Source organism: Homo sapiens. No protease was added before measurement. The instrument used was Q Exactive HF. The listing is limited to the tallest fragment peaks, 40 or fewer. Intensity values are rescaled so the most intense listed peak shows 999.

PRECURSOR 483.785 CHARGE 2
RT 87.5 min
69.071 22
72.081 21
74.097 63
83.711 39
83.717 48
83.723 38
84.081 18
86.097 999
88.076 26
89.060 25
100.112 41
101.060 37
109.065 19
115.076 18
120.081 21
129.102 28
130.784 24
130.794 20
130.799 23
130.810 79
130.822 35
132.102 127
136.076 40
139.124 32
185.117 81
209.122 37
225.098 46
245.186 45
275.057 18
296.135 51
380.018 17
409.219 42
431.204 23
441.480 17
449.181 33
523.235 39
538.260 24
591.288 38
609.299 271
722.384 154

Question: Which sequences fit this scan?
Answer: SHAIEALIL
Chance of being right: 99%

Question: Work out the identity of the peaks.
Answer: 86.10 = Imm-L/I, 609.30 = b6, 722.38 = b7, 132.10 = y1, 296.14 = b3, 225.10 = b2, 245.19 = y2, 409.22 = b4, 591.29 = b6-H2O, 538.26 = b5

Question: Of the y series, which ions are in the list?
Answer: y1 and y2.